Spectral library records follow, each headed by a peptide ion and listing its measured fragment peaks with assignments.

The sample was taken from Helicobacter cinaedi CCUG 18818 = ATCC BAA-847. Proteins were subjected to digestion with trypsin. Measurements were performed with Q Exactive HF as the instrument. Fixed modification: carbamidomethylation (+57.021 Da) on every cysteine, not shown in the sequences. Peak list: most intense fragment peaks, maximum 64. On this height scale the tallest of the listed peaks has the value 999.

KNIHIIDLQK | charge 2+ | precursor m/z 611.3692
101.071 115 immonium Q
110.071 229 immonium H
129.102 999 y1-H2O
130.086 289 y1-NH3
131.117 89
147.113 392 y1
200.140 99
208.108 66
223.155 119 int IH-CO
226.117 149 b2-NH3
229.118 79 int ID
235.119 64
239.150 84
240.134 144
242.150 127 int LQ
243.145 121 b2
251.150 275 int IH
257.161 199 y2-H2O
258.145 323 y2-NH3
275.171 178 y2
304.023 90
328.236 76 a3
338.218 130 b3-H2O
339.202 80 b3-NH3
342.201 118 int IID
353.218 62
356.230 170 b3
364.235 165 int IHI
365.191 142 int NIH
388.255 324 y3
409.231 74 b7-NH3 2+
417.745 307 b7 2+
433.758 138 y7 2+
465.291 142 a4
474.288 82 b8 2+
476.262 81 b4-NH3
478.277 119 int NIHI
479.262 210 int HIID
493.288 303 b4
503.282 239 y4
547.319 80 y9 2+
578.377 166 a5
589.352 74
592.344 222
602.856 112 precursor-NH3 2+
606.371 325 b5
616.365 361 y5
691.460 65 a6
706.387 88
719.456 178 b6
720.401 88
721.403 100
729.451 288 y6
817.451 83 b7-NH3
819.459 165
834.483 437 b7
849.476 64 y7-NH3
866.510 498 y7
919.569 102 a8
947.563 297 b8
979.598 159 y8
1075.631 119 b9
1076.617 70 y9-NH3
1093.635 144 y9
ID confidence: 99%

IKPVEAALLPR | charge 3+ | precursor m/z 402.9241
102.055 40 immonium E
115.087 96
120.081 82
129.102 281
140.082 29
143.081 33
157.134 403
158.093 54 y1-NH3
169.133 224
175.119 404 y1
183.150 38
185.128 312
185.165 37
191.118 33
197.129 121
199.180 67
201.123 27
209.103 53
211.146 30 b4-NH3 2+
214.827 32
228.135 36
229.118 35
244.166 37
247.671 33
251.121 31
255.145 216 y2-NH3
256.169 60
271.177 56
272.172 419 y2
288.203 999
304.034 33
308.171 31
326.171 140 int PVE
334.140 52
353.217 65
383.149 30
385.256 381 y3
386.204 27
397.207 120 int PVEA
428.214 35
442.279 90
454.268 29 int KPVE
468.247 86 int PVEAA
469.313 56
482.263 32
498.340 526 y4
525.301 49
550.300 105
553.296 63
569.376 240 y5
596.344 26
616.310 30
620.354 74
621.336 641
624.333 28
638.385 27 b6
640.417 169 y6
691.393 82
692.373 643
709.422 60 b7
751.451 29 y7-H2O
769.459 104 y7
822.507 29 b8
868.526 41 y8
ID confidence: 99%

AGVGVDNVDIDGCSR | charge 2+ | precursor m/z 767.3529
129.102 170 int GV-CO
157.097 79 int GV
175.119 59 y1
183.113 126
183.150 28
210.125 23 b3-H2O
211.144 49
214.118 70 int NV
228.134 91 b3
230.078 48 int DN
240.134 47
257.161 104 a4
262.151 55 y2
272.124 60 int GVD
282.181 110
285.156 310 b4
285.191 42
303.998 31
304.042 23
313.187 31 int GVGV
329.146 61 int VDN
338.219 24
339.202 76
341.146 27
354.179 23
356.230 218 a5
369.141 34
371.194 32 int VGVD
382.172 32
384.224 57 b5
386.169 43 int GVDN
428.215 34 int VDNV
440.221 42
444.171 25 int DNVD
453.246 32
468.209 71
479.203 729 y4
481.243 42 b6-H2O
485.234 41
497.199 55
499.253 42 b6
568.279 40
577.204 31 y5-NH3
578.258 25
594.230 366 y5
595.222 47
596.267 88 b7-NH3
695.340 36 b8-NH3
707.315 415 y6
712.358 25 b8
758.353 28 precursor-H2O 2+
805.315 35 y7-NH3
822.341 999 y7
856.468 48
921.410 285 y8
931.392 25
1018.429 58 y9-NH3
1035.451 384 y9
1132.461 25 y10-H2O
1133.455 72 y10-NH3
1150.481 813 y10
1249.555 115 y11
1289.544 24 y12-NH3
1306.567 256 y12
ID confidence: 99%